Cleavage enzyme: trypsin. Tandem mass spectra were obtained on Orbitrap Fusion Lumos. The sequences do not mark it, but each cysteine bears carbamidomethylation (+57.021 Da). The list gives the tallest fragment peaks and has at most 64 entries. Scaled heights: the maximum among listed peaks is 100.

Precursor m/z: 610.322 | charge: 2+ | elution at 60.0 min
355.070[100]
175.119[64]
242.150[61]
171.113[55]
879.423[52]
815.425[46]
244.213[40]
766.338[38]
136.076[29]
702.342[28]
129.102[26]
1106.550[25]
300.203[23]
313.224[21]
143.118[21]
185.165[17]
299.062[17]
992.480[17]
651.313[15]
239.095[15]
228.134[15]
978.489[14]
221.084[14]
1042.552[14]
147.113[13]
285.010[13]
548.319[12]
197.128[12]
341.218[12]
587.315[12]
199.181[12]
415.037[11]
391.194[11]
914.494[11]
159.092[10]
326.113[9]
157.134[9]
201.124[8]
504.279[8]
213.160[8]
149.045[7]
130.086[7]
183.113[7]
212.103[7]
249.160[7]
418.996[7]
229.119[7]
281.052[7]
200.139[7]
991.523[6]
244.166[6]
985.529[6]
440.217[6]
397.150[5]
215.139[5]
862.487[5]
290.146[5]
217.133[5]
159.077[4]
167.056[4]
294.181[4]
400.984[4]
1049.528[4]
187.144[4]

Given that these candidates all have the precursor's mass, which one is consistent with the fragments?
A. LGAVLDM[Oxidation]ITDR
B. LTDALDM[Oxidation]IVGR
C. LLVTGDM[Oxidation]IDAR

A, sequence LGAVLDM[Oxidation]ITDR. b and y ions that find a matching peak: 14 for A, 3 for B and 2 for C.

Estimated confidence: near certain, 99%
Explained peaks: a2 143.118, b2 171.113, y1 175.119, internal-GAV 228.134, b3 242.150, y2 290.146, a4 313.224, b4 341.218, y3 391.194, y7(2+) 440.217, y4 504.279, y5-CH4SO 587.315, y5 651.313, y6-CH4SO 702.342, y6 766.338, y7-CH4SO 815.425, y7 879.423, y8-CH4SO 914.494, y8 978.489, y9-CH4SO 985.529, y10-CH4SO 1042.552, y9 1049.528, y10 1106.550